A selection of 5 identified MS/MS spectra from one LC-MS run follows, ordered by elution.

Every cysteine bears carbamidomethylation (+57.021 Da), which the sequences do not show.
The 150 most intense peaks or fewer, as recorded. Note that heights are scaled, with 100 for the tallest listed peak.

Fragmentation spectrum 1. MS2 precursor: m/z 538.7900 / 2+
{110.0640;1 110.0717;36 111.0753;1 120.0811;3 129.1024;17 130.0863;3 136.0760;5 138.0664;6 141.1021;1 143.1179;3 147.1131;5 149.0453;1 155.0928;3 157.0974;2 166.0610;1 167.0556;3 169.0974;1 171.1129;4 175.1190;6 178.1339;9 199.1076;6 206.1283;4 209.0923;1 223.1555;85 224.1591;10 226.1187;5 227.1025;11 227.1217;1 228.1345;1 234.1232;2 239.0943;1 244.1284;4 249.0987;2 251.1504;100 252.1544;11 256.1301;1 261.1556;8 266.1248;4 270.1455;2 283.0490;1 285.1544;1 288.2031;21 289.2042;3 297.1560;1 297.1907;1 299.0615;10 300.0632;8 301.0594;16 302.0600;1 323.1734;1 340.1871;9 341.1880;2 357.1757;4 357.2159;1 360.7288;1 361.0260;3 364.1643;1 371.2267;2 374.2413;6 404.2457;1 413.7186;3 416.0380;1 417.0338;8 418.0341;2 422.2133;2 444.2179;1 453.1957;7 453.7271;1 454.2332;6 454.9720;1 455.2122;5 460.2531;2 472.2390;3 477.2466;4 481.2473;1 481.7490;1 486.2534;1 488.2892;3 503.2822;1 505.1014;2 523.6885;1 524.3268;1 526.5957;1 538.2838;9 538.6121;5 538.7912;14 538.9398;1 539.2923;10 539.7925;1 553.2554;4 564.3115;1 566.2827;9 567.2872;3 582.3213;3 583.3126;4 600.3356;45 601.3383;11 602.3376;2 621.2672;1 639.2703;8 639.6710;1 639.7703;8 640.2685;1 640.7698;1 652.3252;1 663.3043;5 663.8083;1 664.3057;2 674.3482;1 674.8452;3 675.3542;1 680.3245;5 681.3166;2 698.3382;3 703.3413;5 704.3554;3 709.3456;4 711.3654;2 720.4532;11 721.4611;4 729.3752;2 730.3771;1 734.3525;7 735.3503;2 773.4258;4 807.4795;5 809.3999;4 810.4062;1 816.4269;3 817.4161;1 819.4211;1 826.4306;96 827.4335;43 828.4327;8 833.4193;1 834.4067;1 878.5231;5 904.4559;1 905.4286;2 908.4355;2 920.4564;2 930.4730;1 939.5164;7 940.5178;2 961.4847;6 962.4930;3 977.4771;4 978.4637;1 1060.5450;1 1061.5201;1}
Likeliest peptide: HLPEPELNK [99%]
Ions assigned: 147.1131 y1, 261.1556 y2, 374.2413 y3, 503.2822 y4, 600.3356 y5, 729.3752 y6, 826.4306 y7, 413.7186 y7++, 939.5164 y8, 251.1504 b2, 477.2466 b4, 703.3413 b6, 816.4269 b7, 930.4730 b8, 129.1024 y1-H2O, 130.0863 y1-NH3, 244.1284 y2-NH3, 357.2159 y3-NH3, 486.2534 y4-NH3, 582.3213 y5-H2O, 583.3126 y5-NH3, 711.3654 y6-H2O, 809.3999 y7-NH3, 223.1555 a2, 538.7912 precursor++, 199.1076 internal PE-CO, 209.0923 internal PE-H2O, 227.1025 internal PE, 228.1345 internal LN, 340.1871 internal LPE, 357.1757 internal ELN, 453.1957 internal PEPE, 454.2332 internal PELN, 566.2827 internal PEPEL, 680.3245 internal PEPELN, 110.0717 imm(H), 111.0753 imm(H) 13C, 224.1591 a2 13C, 252.1544 b2 13C, 341.1880 internal LPE 13C, 539.2923 precursor++ 13C, 539.7925 precursor++ 13C2, 567.2872 internal PEPEL 13C, 601.3383 y5 13C, 602.3376 y5 13C2, 730.3771 y6 13C, 810.4062 y7-NH3 13C, 827.4335 y7 13C, 828.4327 y7 13C2, 940.5178 y8 13C

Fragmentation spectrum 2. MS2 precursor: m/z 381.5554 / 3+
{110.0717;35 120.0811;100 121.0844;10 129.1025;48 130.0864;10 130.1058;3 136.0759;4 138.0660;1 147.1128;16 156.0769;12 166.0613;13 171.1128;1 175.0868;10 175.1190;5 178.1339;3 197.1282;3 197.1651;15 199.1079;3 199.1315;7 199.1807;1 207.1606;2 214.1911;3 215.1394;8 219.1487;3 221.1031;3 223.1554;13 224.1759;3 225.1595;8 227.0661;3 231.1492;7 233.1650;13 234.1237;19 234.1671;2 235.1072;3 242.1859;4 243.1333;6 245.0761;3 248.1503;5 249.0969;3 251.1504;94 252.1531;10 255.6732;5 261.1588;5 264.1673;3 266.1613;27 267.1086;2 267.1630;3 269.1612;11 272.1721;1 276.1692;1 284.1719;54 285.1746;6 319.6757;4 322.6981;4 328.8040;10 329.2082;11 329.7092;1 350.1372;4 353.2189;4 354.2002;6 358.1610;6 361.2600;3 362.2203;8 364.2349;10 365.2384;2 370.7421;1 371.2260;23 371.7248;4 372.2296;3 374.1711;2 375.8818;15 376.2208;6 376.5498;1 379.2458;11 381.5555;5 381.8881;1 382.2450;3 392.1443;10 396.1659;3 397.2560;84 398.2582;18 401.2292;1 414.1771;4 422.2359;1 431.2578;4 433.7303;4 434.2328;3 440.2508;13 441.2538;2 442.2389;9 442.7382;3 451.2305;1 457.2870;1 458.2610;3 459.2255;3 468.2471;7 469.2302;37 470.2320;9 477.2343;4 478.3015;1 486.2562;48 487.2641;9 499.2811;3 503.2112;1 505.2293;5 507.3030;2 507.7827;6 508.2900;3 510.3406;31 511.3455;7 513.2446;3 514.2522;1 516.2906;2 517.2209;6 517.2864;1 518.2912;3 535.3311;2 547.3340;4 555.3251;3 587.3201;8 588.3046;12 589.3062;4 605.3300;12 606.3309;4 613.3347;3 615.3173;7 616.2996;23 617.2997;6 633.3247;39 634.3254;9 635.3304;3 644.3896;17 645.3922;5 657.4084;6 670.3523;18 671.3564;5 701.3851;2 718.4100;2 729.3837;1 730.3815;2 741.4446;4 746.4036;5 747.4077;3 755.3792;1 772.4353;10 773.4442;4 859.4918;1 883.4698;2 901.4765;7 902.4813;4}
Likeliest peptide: KIEDFILHK [99%]
Ions assigned: 147.1128 y1, 284.1719 y2, 397.2560 y3, 199.1315 y3++, 510.3406 y4, 255.6732 y4++, 657.4084 y5, 329.2082 y5++, 772.4353 y6, 901.4765 y7, 507.7827 y8++, 242.1859 b2, 371.2260 b3, 486.2562 b4, 633.3247 b5, 746.4036 b6, 859.4918 b7, 129.1025 y1-H2O, 130.0864 y1-NH3, 266.1613 y2-H2O, 379.2458 y3-H2O, 883.4698 y7-H2O, 442.2389 y7-H2O++, 224.1759 b2-H2O, 225.1595 b2-NH3, 353.2189 b3-H2O, 354.2002 b3-NH3, 468.2471 b4-H2O, 469.2302 b4-NH3, 615.3173 b5-H2O, 616.2996 b5-NH3, 729.3837 b6-NH3, 214.1911 a2, 458.2610 a4, 605.3300 a5, 718.4100 a6, 375.8818 precursor-NH3+++, 381.5555 precursor+++, 215.1394 internal IE-CO, 223.1554 internal LH-CO, 227.0661 internal ED-H2O, 233.1650 internal FI-CO, 243.1333 internal IE, 245.0761 internal ED, 251.1504 internal LH, 261.1588 internal FI, 358.1610 internal IED, 364.2349 internal ILH, 392.1443 internal EDF, 505.2293 internal IEDF, 110.0717 imm(H), 120.0811 imm(F), 121.0844 imm(F) 13C, 130.1058 y1-H2O 13C, 234.1671 internal FI-CO 13C, 252.1531 internal LH 13C, 267.1630 y2-H2O 13C, 285.1746 y2 13C, 329.7092 y5++ 13C, 365.2384 internal ILH 13C, 372.2296 b3 13C, 381.8881 precursor+++ 13C, 398.2582 y3 13C, 442.7382 y7-H2O++ 13C, 470.2320 b4-NH3 13C, 487.2641 b4 13C, 511.3455 y4 13C, 606.3309 a5 13C, 617.2997 b5-NH3 13C, 634.3254 b5 13C, 635.3304 b5 13C2, 747.4077 b6 13C, 773.4442 y6 13C, 902.4813 y7 13C

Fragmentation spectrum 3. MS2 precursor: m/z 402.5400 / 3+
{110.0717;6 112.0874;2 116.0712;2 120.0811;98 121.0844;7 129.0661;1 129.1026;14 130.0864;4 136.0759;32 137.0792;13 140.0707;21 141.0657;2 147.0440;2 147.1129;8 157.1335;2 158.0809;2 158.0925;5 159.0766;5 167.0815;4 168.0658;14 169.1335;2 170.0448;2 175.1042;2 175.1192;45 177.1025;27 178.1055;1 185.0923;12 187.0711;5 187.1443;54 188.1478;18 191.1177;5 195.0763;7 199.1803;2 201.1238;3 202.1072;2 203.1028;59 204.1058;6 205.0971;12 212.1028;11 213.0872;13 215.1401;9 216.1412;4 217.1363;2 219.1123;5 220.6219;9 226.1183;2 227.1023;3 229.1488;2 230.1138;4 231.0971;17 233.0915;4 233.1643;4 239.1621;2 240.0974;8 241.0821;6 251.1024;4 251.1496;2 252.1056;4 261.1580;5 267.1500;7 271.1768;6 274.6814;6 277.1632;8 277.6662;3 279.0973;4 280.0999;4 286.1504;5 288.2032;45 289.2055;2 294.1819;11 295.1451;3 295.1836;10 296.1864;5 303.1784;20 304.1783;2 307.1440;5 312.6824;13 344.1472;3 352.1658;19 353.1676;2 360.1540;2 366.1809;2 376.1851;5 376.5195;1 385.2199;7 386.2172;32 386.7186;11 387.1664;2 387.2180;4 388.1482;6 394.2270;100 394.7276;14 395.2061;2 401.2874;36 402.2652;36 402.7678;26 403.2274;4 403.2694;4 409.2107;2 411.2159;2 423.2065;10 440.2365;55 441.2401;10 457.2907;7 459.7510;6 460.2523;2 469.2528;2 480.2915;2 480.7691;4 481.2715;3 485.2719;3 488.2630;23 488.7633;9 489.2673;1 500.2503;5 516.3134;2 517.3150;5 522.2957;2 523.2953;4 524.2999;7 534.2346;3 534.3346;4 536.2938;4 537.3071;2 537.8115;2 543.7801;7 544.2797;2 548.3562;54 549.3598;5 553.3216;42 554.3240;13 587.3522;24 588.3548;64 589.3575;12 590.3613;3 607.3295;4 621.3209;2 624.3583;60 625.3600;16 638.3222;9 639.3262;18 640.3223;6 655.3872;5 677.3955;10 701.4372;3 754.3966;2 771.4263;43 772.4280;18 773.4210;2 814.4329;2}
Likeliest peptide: TEGFFALHQR [99%]
Ions assigned: 175.1192 y1, 303.1784 y2, 440.2365 y3, 220.6219 y3++, 553.3216 y4, 277.1632 y4++, 624.3583 y5, 312.6824 y5++, 771.4263 y6, 386.2172 y6++, 459.7510 y7++, 488.2630 y8++, 231.0971 b2, 158.0925 y1-NH3, 286.1504 y2-NH3, 423.2065 y3-NH3, 536.2938 y4-NH3, 607.3295 y5-NH3, 754.3966 y6-NH3, 543.7801 y9-H2O++, 213.0872 b2-H2O, 203.1028 a2, 159.0766 internal EG-CO, 177.1025 internal GF-CO, 187.0711 internal EG, 191.1177 internal FA-CO, 205.0971 internal GF, 219.1123 internal FA, 251.1496 internal LH, 267.1500 internal FF-CO, 295.1451 internal FF, 352.1658 internal GFF, 366.1809 internal FFA, 469.2528 internal FALH, 110.0717 imm(H), 112.0874 imm(R-NH3), 120.0811 imm(F), 121.0844 imm(F) 13C, 178.1055 internal GF-CO 13C, 204.1058 a2 13C, 277.6662 y4++ 13C, 353.1676 internal GFF 13C, 386.7186 y6++ 13C, 387.2180 y6++ 13C2, 441.2401 y3 13C, 460.2523 y7++ 13C, 488.7633 y8++ 13C, 489.2673 y8++ 13C2, 544.2797 y9-H2O++ 13C, 554.3240 y4 13C, 625.3600 y5 13C, 772.4280 y6 13C

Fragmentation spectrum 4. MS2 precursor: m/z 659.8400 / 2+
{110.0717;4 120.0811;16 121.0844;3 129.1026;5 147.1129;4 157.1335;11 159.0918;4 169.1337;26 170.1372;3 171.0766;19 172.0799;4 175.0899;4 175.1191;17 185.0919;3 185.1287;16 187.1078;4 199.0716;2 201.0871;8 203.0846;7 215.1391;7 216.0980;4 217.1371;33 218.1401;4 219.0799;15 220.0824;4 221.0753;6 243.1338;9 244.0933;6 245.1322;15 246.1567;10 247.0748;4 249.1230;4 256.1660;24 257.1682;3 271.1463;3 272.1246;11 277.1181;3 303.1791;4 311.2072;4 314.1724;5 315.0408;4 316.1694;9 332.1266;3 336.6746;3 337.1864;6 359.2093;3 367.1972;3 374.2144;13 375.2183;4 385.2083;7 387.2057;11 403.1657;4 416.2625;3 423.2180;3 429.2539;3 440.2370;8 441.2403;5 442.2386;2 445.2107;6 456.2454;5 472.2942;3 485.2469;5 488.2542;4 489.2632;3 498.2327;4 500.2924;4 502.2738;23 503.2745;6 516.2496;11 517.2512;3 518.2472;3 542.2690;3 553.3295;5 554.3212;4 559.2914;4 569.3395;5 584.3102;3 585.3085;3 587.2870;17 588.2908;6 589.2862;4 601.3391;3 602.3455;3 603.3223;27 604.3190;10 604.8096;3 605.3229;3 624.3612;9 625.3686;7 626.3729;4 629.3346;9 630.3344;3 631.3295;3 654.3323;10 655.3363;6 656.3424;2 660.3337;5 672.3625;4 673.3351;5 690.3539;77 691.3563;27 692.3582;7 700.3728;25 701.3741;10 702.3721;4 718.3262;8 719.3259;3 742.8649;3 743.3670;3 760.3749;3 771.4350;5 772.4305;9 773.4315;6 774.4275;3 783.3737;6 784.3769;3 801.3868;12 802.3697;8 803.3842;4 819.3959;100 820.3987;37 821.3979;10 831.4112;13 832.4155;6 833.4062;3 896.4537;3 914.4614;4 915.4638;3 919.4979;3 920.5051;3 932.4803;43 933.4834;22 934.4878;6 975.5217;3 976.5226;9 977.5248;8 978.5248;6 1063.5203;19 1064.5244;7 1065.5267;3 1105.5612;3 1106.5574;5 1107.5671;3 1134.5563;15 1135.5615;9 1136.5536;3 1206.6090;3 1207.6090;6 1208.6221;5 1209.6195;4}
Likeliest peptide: ALAMIESTQQAR [99%]
Ions assigned: 175.1191 y1, 246.1567 y2, 374.2144 y3, 502.2738 y4, 603.3223 y5, 690.3539 y6, 819.3959 y7, 932.4803 y8, 1063.5203 y9, 1134.5563 y10, 185.1287 b2, 256.1660 b3, 387.2057 b4, 500.2924 b5, 629.3346 b6, 485.2469 y4-NH3, 336.6746 y6-H2O++, 801.3868 y7-H2O, 802.3697 y7-NH3, 914.4614 y8-H2O, 157.1335 a2, 359.2093 a4, 472.2942 a5, 601.3391 a6, 175.0899 internal AM-CO, 203.0846 internal AM, 215.1391 internal IE-CO, 217.1371 internal MI-CO, 243.1338 internal IE, 245.1322 internal MI, 316.1694 internal LAM, 429.2539 internal LAMI, 445.2107 internal AMIE, 218.1401 internal MI-CO 13C, 257.1682 b3 13C, 375.2183 y3 13C, 503.2745 y4 13C, 630.3344 b6 13C, 691.3563 y6 13C, 692.3582 y6 13C2, 820.3987 y7 13C, 821.3979 y7 13C2, 915.4638 y8-H2O 13C, 933.4834 y8 13C, 934.4878 y8 13C2, 1064.5244 y9 13C, 1065.5267 y9 13C2, 1135.5615 y10 13C

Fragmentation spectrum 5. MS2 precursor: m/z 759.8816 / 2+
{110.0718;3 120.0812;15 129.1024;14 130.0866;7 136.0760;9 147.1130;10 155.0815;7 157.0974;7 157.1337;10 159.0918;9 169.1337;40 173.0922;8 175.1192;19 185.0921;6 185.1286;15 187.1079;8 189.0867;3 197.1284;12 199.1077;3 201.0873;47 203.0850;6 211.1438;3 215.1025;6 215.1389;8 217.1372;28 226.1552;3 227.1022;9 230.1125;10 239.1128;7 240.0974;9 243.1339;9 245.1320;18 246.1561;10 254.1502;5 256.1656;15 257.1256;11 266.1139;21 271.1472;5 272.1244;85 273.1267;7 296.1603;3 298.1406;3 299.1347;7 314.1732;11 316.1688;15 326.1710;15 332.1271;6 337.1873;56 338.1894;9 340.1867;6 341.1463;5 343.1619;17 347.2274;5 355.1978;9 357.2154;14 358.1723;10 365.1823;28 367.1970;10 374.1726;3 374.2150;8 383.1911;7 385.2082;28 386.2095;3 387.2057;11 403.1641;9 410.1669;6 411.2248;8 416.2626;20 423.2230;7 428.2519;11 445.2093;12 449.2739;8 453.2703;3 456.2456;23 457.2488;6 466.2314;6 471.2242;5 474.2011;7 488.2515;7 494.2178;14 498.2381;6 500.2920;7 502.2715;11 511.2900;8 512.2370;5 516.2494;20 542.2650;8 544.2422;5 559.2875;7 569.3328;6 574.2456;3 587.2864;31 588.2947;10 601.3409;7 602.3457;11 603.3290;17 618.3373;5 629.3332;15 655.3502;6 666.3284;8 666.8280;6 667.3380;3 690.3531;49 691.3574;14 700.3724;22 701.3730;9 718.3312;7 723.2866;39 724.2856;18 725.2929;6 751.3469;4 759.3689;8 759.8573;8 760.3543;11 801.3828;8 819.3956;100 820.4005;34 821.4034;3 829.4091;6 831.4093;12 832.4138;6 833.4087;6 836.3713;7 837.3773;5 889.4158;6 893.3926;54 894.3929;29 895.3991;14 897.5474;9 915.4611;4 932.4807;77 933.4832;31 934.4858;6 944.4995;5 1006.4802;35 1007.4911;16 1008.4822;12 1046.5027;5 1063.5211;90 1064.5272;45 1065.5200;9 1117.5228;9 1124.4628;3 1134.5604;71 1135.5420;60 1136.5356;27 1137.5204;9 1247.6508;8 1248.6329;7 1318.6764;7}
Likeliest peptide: AEALAMIESTQQAR [99%]
Ions assigned: 175.1192 y1, 246.1561 y2, 374.2150 y3, 502.2715 y4, 690.3531 y6, 819.3956 y7, 932.4807 y8, 1063.5211 y9, 1134.5604 y10, 1247.6508 y11, 1318.6764 y12, 201.0873 b2, 272.1244 b3, 385.2082 b4, 456.2456 b5, 587.2864 b6, 700.3724 b7, 829.4091 b8, 801.3828 y7-H2O, 915.4611 y8-NH3, 1046.5027 y9-NH3, 1117.5228 y10-NH3, 367.1970 b4-H2O, 173.0922 a2, 357.2154 a4, 428.2519 a5, 559.2875 a6, 157.1337 internal AL-CO, 185.1286 internal AL, 189.0867 internal ST, 203.0850 internal AM, 215.1389 internal IE-CO, 217.1372 internal MI-CO, 230.1125 internal TQ, 243.1339 internal IE, 245.1320 internal MI, 256.1656 internal ALA, 257.1256 internal QQ, 296.1603 internal EAL-H2O, 314.1732 internal EAL, 316.1688 internal LAM, 358.1723 internal TQQ, 374.1726 internal MIE, 387.2057 internal ALAM, 445.2093 internal AMIE, 273.1267 b3 13C, 386.2095 b4 13C, 457.2488 b5 13C, 588.2947 b6 13C, 691.3574 y6 13C, 701.3730 b7 13C, 820.4005 y7 13C, 821.4034 y7 13C2, 933.4832 y8 13C, 934.4858 y8 13C2, 1064.5272 y9 13C

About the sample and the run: organism=Homo sapiens. The experiment used HCD for fragmentation.